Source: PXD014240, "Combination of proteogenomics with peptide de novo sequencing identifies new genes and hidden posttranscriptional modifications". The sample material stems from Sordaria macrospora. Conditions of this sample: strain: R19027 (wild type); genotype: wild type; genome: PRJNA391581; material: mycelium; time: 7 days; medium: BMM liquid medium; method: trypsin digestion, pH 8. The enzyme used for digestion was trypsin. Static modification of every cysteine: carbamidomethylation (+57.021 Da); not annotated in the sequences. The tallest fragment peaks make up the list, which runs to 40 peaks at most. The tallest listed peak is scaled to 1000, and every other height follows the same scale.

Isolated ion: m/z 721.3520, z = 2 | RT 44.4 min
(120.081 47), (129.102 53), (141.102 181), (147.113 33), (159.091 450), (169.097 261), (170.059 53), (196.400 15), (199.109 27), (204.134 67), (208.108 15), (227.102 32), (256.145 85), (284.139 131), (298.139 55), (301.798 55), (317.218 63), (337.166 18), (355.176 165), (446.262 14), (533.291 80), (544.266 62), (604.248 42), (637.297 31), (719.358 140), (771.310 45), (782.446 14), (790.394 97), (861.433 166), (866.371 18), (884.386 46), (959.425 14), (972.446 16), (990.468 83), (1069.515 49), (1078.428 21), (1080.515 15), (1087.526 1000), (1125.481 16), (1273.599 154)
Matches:
1) APWPEAAGESELGK 0.99
Formula: C64H96N16O22 | Matched intensity: 89% | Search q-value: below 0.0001 | Protein match: glutamine--tRNA ligase (SMACR_03036, A0A8S8ZTZ8) | Neutral mass: 1440.689 Da | Order not fixed by the main ion series: A1-P2, G8-E9
Assignments:
y(1) 147.113
y(2) 204.134
y(3) 317.218
y(4) 446.262
y(5) 533.291
y(7) 719.358
y(8) 790.394
y(9) 861.433
y(10) 990.468
y(11) 1087.526
y(11)^2+ 544.266
y(12) 1273.599
b(2) 169.097
b(3) 355.176
b(11) 1125.481
y(1)-H2O 129.102
y(11)-H2O 1069.515
b(3)-H2O 337.166
a(2) 141.102
internal PE-CO 199.109
internal PE 227.102
internal PW-CO 256.145
internal PW 284.139
internal PEA 298.139
immonium W 159.091